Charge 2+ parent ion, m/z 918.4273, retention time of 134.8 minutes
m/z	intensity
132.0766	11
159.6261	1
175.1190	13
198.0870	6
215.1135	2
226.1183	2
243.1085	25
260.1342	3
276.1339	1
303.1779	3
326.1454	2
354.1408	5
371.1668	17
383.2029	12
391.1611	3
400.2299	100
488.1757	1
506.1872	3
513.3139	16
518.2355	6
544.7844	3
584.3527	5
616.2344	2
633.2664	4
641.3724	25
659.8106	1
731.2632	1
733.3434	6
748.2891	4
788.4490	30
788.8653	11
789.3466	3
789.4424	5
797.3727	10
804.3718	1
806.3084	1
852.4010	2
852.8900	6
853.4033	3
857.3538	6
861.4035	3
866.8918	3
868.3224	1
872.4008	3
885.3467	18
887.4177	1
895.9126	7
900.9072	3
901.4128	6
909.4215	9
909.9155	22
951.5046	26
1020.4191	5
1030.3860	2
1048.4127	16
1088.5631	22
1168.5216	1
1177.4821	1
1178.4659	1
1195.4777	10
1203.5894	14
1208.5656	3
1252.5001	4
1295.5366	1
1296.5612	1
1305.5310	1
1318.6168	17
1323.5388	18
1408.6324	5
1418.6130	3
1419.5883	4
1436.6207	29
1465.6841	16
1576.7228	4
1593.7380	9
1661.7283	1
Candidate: [+57.0215]-GQQFDDHYFGAIPQR 65%; else none of these 35%
Precursor neutral mass: 1834.840 Da
Explained peaks:
mz,ion
175.12,y1
215.11,a2
226.12,int. PQ
243.11,b2
276.13,int. QF
303.18,y2
354.14,b3-NH3
371.17,b3
383.20,y3-NH3
391.16,int. QFD
400.23,y3
506.19,int. QFDD
513.31,y4
518.24,b4
544.78,y9²⁺
584.35,y5
616.23,b5-NH3
633.27,b5
641.37,y6
659.81,y11²⁺
731.26,b6-NH3
733.34,y12²⁺
748.29,b6
788.87,y13-NH3²⁺
797.37,y13²⁺
852.40,y14-H2O²⁺
852.89,y14-NH3²⁺
857.35,a7
861.40,y14²⁺
868.32,b7-NH3
885.35,b7
909.42,precursor-H2O²⁺
909.92,precursor-NH3²⁺
951.50,y8
1020.42,a8
1048.41,b8
1088.56,y9
1195.48,b9
1203.59,y10
1252.50,b10
1295.54,a11
1305.53,b11-H2O
1318.62,y11
1323.54,b11
1408.63,a12
1418.61,b12-H2O
1419.59,b12-NH3
1436.62,b12
1465.68,y12
1576.72,y13-NH3
1593.74,y13
1661.73,b14

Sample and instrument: The sample was digested using trypsin. Instrument: Q Exactive, HCD.